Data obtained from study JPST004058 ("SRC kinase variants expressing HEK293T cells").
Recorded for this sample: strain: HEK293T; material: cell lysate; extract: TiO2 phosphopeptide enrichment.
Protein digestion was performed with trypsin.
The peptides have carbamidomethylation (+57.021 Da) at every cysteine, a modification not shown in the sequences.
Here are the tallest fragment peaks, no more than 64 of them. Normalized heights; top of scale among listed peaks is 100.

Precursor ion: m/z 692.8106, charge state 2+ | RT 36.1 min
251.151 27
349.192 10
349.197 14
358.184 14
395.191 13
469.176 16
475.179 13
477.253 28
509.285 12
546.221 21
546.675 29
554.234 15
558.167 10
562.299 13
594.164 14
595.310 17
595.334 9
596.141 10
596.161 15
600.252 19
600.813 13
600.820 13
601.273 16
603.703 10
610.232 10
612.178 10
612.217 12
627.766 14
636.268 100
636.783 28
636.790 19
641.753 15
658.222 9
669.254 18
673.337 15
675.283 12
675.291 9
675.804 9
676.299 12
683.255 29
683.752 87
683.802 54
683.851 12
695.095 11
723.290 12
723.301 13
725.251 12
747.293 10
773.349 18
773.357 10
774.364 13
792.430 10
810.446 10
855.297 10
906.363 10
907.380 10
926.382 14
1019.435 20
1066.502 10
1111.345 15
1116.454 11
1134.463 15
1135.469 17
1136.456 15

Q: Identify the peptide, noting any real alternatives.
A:
#1 LHDLY[+79.9663]WQAMK: near certain

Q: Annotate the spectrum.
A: 636.268 is y9^2, 683.802 is prec-H2O^2, 477.253 is y4, 251.151 is b2, 1019.435 is y7, 1135.469 is y8+i, 554.234 is b8^2, 1134.463 is y8, 627.766 is y9-NH3^2, 1116.454 is y8-H2O, 906.363 is y6, 349.192 is y3

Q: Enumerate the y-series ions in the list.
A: y3, y4, y6, y7, y8 and y9.

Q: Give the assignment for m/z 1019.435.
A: At m/z 1019.435 the ion is y7, which denotes the last 7 residues (LYWQAMK), charge 1+.